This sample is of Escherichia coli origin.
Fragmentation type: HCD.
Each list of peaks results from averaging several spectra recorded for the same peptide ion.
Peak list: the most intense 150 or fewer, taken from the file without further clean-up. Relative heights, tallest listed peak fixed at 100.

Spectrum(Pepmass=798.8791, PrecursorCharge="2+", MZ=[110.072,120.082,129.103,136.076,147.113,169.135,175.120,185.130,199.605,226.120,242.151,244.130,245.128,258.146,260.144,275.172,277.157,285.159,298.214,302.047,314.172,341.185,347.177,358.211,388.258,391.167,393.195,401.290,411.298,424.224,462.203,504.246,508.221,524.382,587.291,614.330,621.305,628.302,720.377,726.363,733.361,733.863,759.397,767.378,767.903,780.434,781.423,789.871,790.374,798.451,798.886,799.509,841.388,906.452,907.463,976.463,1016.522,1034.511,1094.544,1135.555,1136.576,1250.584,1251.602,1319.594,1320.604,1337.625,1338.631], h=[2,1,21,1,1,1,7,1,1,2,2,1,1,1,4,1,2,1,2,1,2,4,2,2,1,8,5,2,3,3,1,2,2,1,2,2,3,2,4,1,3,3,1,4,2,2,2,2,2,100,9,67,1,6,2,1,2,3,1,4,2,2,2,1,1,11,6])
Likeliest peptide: MKSDTQWVIDSMR
Assignment confidence: 0.99
PTMs: none
Elemental formula: C67H109N19O22S2
Calculated monoisotopic mass: 1595.7436 Da
Share of listed intensity explained: 25%
Source protein: Galactose/methyl galactoside import ATP-binding protein MglA (mglA, P0AAG8)
Position in protein: 382-394
Stretches of unproven order: S11-M12
Annotated peaks:
m/z 175.12: y1
m/z 393.20: y3
m/z 508.22: y4
m/z 621.31: y5
m/z 720.38: y6
m/z 906.45: y7
m/z 1034.51: y8
m/z 1135.56: y9
m/z 1250.58: y10
m/z 1337.63: y11
m/z 733.36: y12^2+
m/z 260.14: b2
m/z 347.18: b3
m/z 462.20: b4
m/z 976.46: b8
m/z 1319.59: y11-18
m/z 1320.60: y11-17
m/z 789.87: p-18^2+
m/z 798.89: p^2+
m/z 733.86: y12^2+ isotope
m/z 790.37: p-18^2+ isotope
m/z 907.46: y7 isotope
m/z 1136.58: y9 isotope
m/z 1251.60: y10 isotope
m/z 1338.63: y11 isotope